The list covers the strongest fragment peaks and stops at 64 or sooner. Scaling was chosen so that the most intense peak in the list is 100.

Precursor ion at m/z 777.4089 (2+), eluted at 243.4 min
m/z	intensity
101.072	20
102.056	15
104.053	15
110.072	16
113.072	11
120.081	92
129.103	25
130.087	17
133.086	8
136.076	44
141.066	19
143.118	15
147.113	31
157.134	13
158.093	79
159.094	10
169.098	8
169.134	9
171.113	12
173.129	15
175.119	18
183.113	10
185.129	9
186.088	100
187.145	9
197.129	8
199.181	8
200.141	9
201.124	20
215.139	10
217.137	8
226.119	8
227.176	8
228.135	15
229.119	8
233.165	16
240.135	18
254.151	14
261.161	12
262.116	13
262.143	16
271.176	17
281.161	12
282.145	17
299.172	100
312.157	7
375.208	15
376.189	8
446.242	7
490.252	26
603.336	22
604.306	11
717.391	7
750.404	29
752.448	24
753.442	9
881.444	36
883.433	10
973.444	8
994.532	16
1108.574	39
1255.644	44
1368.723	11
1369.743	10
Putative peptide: NALFNLMFLDLDK, probability 99%
Modifications: none | Precursor mass error: +4.7 ppm | Explained intensity: 66% | Bond coverage: 10 of 12 | Order not fixed by the main ion series: N1-A2, D10-L11
Assigned peaks:
147.113 y1
262.143 y2
490.252 y4
603.336 y5
750.404 y6
881.444 y7
994.532 y8
1108.574 y9
1255.644 y10
1368.723 y11
186.088 b2
299.172 b3
446.242 b4
129.103 y1-H2O
130.087 y1-NH3
281.161 b3-H2O
282.145 b3-NH3
158.093 a2
271.176 a3
157.134 int(AL-CO)
185.129 int(AL)
200.141 int(NL-CO)
201.124 int(LD-CO)
228.135 int(NL)
229.119 int(LD)
233.165 int(LF-CO)
261.161 int(LF)
376.189 int(FLD)
104.053 imm M
120.081 imm F

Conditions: The sample was sourced from Homo sapiens. Sample conditions: material: cell line; strain: TOV112D. Protein cleavage by trypsin. Fragmentation: HCD.